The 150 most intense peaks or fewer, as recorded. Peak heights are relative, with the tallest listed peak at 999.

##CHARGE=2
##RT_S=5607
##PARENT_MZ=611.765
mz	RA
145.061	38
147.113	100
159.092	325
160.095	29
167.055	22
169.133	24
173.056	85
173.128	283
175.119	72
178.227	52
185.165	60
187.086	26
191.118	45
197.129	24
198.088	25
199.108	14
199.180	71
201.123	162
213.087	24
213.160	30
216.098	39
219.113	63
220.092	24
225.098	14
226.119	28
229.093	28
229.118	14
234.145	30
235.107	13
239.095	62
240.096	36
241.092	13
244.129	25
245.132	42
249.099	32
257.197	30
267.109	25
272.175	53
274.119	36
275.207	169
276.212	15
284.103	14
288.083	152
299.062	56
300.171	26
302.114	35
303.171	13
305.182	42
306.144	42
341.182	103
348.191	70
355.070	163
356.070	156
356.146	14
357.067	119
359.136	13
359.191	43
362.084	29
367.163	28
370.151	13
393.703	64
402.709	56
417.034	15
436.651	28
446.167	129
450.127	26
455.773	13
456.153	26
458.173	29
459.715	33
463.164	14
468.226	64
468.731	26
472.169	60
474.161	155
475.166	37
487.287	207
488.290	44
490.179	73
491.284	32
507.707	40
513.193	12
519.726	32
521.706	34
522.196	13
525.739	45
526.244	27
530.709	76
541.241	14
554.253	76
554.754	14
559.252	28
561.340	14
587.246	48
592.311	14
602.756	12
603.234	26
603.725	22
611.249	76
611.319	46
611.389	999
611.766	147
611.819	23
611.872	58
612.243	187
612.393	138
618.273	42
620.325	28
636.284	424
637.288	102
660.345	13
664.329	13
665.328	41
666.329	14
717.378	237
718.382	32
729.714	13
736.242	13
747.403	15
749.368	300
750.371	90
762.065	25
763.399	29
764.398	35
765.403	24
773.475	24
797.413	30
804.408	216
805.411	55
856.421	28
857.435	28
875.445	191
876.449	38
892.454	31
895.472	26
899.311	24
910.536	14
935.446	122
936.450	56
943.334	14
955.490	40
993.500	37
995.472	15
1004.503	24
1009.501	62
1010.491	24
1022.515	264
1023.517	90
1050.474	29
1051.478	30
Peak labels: 147.113 = y1; 275.207 = y2; 487.287 = y4; 636.284 = y5; 749.368 = y6; 935.446 = y7; 468.226 = y7²⁺; 1050.474 = y8; 525.739 = y8²⁺; 554.253 = y9²⁺; 173.056 = b2; 288.083 = b3; 474.161 = b4; 587.246 = b5; 736.242 = b6; 257.197 = y2-H2O; 618.273 = y5-H2O; 459.715 = y7-NH3²⁺; 456.153 = b4-H2O; 145.061 = a2; 446.167 = a4; 559.252 = a5; 602.756 = p-H2O²⁺; 611.766 = p²⁺; 341.182 = internal-PDK; 359.136 = internal-GDW; 362.084 = internal-C[Methylthio]PD; 475.166 = internal-IC[Methylthio]PD; 490.179 = internal-C[Methylthio]PDK; 159.092 = imm W; 160.095 = imm W iso1; 276.212 = y2 iso1; 468.731 = y7²⁺ iso1; 488.290 = y4 iso1; 526.244 = y8²⁺ iso1; 554.754 = y9²⁺ iso1; 637.288 = y5 iso1; 750.371 = y6 iso1; 936.450 = y7 iso1; 1051.478 = y8 iso1
Sequence: DGDWIC[Methylthio]PDKK
Reliability: 99%
Modified residues: methylthio (MMTS) blocking on C6; Monoisotopic mass: 1221.5158 Da; Share of listed intensity explained: 36%; Bonds covered: 8 of 9; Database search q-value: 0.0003; Organism: Mus musculus; Measured neutral mass: 1221.515 Da; Peptide ends: one end was not made by the enzyme; Order taken from the database: P7-D8

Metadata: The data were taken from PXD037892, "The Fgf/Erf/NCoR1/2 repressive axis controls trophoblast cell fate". Sample origin: Mus musculus. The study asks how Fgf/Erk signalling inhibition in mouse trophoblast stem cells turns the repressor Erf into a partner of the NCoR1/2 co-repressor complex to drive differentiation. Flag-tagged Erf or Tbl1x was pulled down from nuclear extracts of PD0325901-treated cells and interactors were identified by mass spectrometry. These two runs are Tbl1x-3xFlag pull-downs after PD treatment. Sample conditions: strain: TSGFP trophoblast stem cell line; material: trophoblast stem cells; genotype: Tbl1x-3xFlag overexpression; treatment: PD0325901; dose: 3 µM; extract: anti-FLAG co-immunoprecipitation of nuclear extract, on-bead digest; method: Orbitrap Fusion Lumos. enzyme=trypsin. Fragment ions were generated by HCD.